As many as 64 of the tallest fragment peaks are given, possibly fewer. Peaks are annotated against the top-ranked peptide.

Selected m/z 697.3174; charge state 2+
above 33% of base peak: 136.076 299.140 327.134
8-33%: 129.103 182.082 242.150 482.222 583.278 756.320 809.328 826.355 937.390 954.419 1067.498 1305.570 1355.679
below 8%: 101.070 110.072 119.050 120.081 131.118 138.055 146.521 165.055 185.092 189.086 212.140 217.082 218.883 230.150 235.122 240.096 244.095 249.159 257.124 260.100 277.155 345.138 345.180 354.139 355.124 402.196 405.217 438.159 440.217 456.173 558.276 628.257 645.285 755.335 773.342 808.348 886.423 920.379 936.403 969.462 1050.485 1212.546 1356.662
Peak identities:
imm Q	101.070
imm Y	136.076
y1	182.082
int. DT-CO	189.086
int. TK-H2O	212.140
int. DT	217.082
int. TK	230.150
int. IQ	242.150
int. QD	244.095
int. YI-CO	249.159
int. QQ	257.124
int. YI	277.155
a2	299.140
b2	327.134
int. QDT	345.138
int. DTKG	402.196
b3	440.217
y4	482.222
y5	583.278
y7-H2O	808.348
y7-NH3	809.328
y7	826.355
y8-H2O	936.403
y8-NH3	937.390
y8	954.419
y9-NH3	1050.485
y9	1067.498
b10	1212.546
Best candidate: YYIQQDTKGDY 99%
Modifications: none | Formula: C63H88N14O22 | Precursor error: +0.3 ppm | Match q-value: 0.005 | Order not fixed by the main ion series: Q5-D6, K8-D10

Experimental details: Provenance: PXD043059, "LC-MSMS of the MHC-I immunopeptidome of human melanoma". The sample derives from Homo sapiens. Conditions of this sample: extract: MHC class I immunoprecipitated peptides. Digestion protocol: none (no protease). Mass spectrometer used: orbitrap.